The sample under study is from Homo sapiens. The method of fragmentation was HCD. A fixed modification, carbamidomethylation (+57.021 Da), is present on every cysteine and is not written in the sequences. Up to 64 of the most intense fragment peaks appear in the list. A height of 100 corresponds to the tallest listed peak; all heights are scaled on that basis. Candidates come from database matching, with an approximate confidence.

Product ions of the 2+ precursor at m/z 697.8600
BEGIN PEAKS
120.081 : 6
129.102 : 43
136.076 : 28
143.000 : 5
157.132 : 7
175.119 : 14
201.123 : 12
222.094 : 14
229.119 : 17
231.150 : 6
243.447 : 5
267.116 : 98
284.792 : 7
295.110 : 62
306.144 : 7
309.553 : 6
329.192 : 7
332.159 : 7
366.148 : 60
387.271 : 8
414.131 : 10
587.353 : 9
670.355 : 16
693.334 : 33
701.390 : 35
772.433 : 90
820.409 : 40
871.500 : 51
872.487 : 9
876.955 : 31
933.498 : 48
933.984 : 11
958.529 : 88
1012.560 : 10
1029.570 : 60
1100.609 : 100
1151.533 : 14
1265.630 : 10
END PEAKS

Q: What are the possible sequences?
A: MYAASVANAELVR
How sure: 99%
Not ruled out: nothing close

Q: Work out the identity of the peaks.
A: 136.076 [imm Y], 175.119 [y1], 267.116 [a2], 295.110 [b2], 306.144 [YAA internal], 366.148 [b3], 387.271 [y3], 587.353 [y5], 701.390 [y6], 772.433 [y7], 871.500 [y8], 958.529 [y9], 1029.570 [y10], 1100.609 [y11]

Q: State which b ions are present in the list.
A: b2 and b3.

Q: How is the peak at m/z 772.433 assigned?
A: m/z 772.433 is assigned as y7, that is, the last 7 residues (ANAELVR), charge 1+.

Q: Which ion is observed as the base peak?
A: You are looking at y11 at m/z 1100.609, which corresponds to the last 11 residues (AASVANAELVR), charge 1+.